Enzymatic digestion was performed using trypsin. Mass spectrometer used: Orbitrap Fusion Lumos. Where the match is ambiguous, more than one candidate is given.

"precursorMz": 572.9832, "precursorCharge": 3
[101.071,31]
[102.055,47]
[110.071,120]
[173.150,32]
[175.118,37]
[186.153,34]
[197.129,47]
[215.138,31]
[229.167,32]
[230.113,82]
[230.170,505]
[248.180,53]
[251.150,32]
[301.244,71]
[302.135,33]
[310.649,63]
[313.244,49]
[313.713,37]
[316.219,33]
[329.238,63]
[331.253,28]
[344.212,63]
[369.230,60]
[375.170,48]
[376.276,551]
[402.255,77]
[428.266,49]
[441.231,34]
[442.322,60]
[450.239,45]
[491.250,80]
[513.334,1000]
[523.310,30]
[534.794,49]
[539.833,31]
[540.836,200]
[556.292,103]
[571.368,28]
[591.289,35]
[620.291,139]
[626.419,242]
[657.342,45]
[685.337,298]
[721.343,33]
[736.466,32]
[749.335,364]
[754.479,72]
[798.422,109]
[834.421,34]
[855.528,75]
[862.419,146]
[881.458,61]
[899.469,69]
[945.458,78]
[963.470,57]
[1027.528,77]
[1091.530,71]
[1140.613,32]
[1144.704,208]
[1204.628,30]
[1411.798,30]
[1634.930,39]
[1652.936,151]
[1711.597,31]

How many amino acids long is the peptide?
The peptide is 10 residues long.

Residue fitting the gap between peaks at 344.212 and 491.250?
A residue mass of 147.035, that of methionine (M) with oxidation, matches the observed gap of 147.038.

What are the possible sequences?
(tmt)-NM(ox)EEITQLHK(tmt) (confidence 99%)

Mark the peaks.
513.334  y2
376.276  y1
230.170  tag ion
749.335  b4
685.337  b4-CH4SO
626.419  y3
862.419  b5
620.291  b3
110.071  H immonium
798.422  b5-CH4SO
556.292  b3-CH4SO
230.113  TQ internal
491.250  b2
945.458  b6-H2O
1027.528  b7-CH4SO
855.528  y5
754.479  y4
1091.530  b7
899.469  b6-CH4SO
344.212  b1
369.230  y4-NH3²⁺
963.470  b6
428.266  y5²⁺
102.055  E immonium
197.129  IT-H2O internal
313.713  y3²⁺
834.421  a5
316.219  a1
721.343  a4
1140.613  b8-CH4SO
251.150  LH internal
736.466  y4-H2O
101.071  Q immonium
215.138  IT internal

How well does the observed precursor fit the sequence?
Calculated m/z 572.9833 implies an error of -0.3 ppm.

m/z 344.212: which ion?
It is b1 at m/z 344.212: the first residue (N), charge 1+.

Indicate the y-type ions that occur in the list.
y1, y2, y3, y4 and y5.

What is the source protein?
Interferon-induced protein 44 (A0A8C0YZV0), residues 702 to 711 (not unique: other genes encoding it, 4).